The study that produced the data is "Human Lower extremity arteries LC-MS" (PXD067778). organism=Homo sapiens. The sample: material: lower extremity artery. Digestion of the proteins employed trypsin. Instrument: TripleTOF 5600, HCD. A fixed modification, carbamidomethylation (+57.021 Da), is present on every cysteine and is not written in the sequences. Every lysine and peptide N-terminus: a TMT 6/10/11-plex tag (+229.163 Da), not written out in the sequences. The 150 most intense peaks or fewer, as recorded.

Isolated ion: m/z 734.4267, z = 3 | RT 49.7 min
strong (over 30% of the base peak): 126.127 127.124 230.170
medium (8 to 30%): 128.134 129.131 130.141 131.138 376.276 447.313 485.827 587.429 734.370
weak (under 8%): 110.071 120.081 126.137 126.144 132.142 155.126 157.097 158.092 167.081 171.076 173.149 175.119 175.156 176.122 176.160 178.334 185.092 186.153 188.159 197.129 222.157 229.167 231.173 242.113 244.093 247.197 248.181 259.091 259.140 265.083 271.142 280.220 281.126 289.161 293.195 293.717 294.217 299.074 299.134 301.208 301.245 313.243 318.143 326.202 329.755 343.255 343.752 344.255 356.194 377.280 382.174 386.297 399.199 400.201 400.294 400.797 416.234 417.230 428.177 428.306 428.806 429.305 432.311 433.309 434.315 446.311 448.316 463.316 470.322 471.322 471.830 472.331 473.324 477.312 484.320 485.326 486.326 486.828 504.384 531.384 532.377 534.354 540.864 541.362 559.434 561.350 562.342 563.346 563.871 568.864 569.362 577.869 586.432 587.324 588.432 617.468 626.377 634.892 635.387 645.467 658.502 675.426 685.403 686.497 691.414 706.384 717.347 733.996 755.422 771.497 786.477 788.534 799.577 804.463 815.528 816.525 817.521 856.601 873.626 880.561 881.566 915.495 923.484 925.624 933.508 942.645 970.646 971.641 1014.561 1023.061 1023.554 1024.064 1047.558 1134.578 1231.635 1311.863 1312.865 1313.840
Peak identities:
ion	m/z
tag reporter	126.127
tag reporter	127.124
tag reporter	128.134
tag reporter	129.131
tag reporter	130.141
tag reporter	131.138
tag reporter M+1	132.142
cleaved tag	230.170
cleaved tag M+1	231.173
int. NPS-H2O	281.126
b1²⁺	294.217
int. NPS	299.134
b2²⁺	343.752
b2²⁺ M+1	344.255
y1	376.276
y1 M+1	377.280
b3²⁺	400.294
b3²⁺ M+1	400.797
int. PSNE	428.177
b4²⁺	428.806
y2-H2O	429.305
y2	447.313
y2 M+1	448.316
b5-NH3²⁺	477.312
b5²⁺	485.827
b5²⁺ M+1	486.326
b5²⁺ M+2	486.828
b6²⁺	534.354
a1	559.434
y3	562.342
y3 M+1	563.346
b7-H2O²⁺	568.864
b7-H2O²⁺ M+1	569.362
b7²⁺	577.869
b1	587.429
b1 M+1	588.432
b8-NH3²⁺	626.377
b8²⁺	634.892
b8²⁺ M+1	635.387
a2	658.502
y4	675.426
b2	686.497
b10-NH3²⁺	755.422
b3	799.577
y5	804.463
b4	856.601
y6-H2O	915.495
y6	933.508
a5	942.645
b5	970.646
b5 M+1	971.641
y7	1047.558
y8	1134.578
y9	1231.635
What it could be:
#1 KVLGNPSNEELN(deam)AK: high
Modified residues: deamidation on N12
Formula: C88[13C]12H168N21[15N]3O30
Precursor mass error: -4.0 ppm
Bonds covered: 13 of 13
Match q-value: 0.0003
Taxon: Homo sapiens
Order not fixed by the main ion series: none